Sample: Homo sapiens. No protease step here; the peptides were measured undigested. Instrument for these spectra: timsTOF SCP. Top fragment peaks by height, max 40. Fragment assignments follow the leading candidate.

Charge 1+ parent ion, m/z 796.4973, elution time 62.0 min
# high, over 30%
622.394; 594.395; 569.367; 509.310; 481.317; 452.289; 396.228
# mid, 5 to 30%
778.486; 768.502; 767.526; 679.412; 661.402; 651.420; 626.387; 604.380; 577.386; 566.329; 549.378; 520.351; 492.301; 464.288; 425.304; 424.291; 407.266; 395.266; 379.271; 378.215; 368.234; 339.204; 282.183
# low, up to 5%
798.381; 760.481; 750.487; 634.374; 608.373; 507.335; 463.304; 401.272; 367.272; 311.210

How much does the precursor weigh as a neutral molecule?
Applying (m/z − 1.00728) × 1 yields 795.490 Da.

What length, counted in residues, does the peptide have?
9 residues long.

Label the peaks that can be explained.
ion	m/z
y(4)	401.272
y(6) +PA	569.367
y(7) +G	626.387
b(5)	396.228
b(6) +L	509.310
b(7) +L	622.394
b(8) +G	679.412
b(5)-H2O	378.215
b(7)-H2O	604.380
b(8)-H2O	661.402
a(5)	368.234
a(6)	481.317
a(7)	594.395
a(8)	651.420
parent-H2O	778.486
PAL internal	282.183
LGPA internal	339.204
PALL internal	395.266
PALLG internal	452.289

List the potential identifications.
1) GLGPALLGV (98%)

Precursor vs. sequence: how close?
Calculated m/z 796.4927 implies an error of +5.8 ppm.

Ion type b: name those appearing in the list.
b5, b6, b7 and b8.

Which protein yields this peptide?
Hydroxyacylglutathione hydrolase, mitochondrial (HAGH, Q16775), residues 24 to 32.

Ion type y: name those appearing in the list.
y4, y6 and y7.